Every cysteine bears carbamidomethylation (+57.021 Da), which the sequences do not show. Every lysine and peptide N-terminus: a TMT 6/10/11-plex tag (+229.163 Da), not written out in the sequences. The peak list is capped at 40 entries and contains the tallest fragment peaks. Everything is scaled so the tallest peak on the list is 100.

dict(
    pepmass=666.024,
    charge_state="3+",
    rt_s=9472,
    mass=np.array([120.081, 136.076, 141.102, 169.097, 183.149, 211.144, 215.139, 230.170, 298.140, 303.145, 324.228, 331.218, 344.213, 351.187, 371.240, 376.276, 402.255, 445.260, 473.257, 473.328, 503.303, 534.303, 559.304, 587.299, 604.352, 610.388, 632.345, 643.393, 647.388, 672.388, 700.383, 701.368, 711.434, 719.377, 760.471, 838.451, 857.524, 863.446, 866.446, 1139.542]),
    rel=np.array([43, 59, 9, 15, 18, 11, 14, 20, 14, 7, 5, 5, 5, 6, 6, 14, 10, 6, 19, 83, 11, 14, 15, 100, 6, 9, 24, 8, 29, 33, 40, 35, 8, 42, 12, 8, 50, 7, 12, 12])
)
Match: TATESFASDPILYRPV (almost certain)
Modified residues: only the fixed ones
Calculated mass: 1995.0516 Da
Matched intensity: 54%
Bond coverage: 12 of 15
Species: Homo sapiens
Peptide ends: one end was not made by the enzyme
Assigned peaks: 120.081 [imm F]; 136.076 [imm Y]; 183.149 [int. PI-CO]; 211.144 [int. PI]; 215.139 [y2]; 230.170 [tag ion]; 324.228 [int. PIL]; 331.218 [b1]; 371.240 [y3]; 402.255 [b2]; 503.303 [b3]; 534.303 [y4]; 604.352 [a4]; 632.345 [b4]; 643.393 [int. PILYR]; 647.388 [y5]; 701.368 [b5-H2O]; 719.377 [b5]; 760.471 [y6]; 838.451 [a6]; 857.524 [y7]; 866.446 [b6]; 1139.542 [b9]

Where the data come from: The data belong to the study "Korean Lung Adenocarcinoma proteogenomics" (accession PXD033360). Sample source (organism): Homo sapiens. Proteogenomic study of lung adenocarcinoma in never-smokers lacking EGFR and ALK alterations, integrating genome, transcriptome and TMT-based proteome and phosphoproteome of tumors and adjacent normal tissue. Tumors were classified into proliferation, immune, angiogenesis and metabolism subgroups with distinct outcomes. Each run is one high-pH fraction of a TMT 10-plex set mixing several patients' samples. Enzymatic digestion was performed using trypsin. Precursors were fragmented using HCD; instrument: Q Exactive.